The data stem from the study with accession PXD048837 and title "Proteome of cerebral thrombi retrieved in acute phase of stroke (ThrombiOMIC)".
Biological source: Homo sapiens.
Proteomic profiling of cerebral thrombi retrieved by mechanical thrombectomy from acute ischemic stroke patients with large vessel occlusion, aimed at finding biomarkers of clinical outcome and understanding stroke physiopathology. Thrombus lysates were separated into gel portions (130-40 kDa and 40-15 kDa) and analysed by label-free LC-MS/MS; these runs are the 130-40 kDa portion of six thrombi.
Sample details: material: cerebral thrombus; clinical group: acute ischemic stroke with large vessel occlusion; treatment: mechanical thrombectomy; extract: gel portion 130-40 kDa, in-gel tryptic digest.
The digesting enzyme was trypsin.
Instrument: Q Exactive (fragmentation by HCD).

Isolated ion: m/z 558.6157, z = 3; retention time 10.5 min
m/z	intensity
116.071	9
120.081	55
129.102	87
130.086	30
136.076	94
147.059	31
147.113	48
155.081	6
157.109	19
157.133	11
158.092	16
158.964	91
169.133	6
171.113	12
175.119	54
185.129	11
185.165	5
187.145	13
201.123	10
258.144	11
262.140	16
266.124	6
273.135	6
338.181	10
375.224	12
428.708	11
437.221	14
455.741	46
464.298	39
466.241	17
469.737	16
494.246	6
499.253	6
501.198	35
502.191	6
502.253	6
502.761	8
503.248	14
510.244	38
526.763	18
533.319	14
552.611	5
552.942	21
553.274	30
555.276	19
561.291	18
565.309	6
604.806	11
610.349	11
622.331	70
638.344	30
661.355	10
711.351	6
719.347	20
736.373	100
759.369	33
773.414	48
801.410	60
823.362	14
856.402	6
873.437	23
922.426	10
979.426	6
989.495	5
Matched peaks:
y6	736.37
Y immonium	136.08
y5	622.33
b6	801.41
y1	175.12
a6	773.41
b4	464.30
y12^2	759.37
b5	638.34
precursor-NH3^3 M+1	553.27
y7	873.44
precursor-NH3^3	552.94
y6-NH3	719.35
y1-H2O	157.11
b8^2	526.76
y3	466.24
b7^2	469.74
y1-NH3	158.09
y7^2	437.22
b10^2	604.81
y7-NH3^2	428.71
a5	610.35
y2	338.18
y4	565.31
y7-NH3	856.40
precursor-H2O^3	552.61
Putative IDs: {"RPPLC[+71.0371]YHNGVQYR": "99%"}
PTMs: propionamide on C5
Formula: C74H112N24O19S
Precursor mass error: -0.2 ppm
Intensity explained: 51%
Backbone bonds with an ion: 10 of 12
From protein: Thrombospondin-1 (THBS1, P07996)
Taxon: Homo sapiens
Precursor neutral mass: 1672.825 Da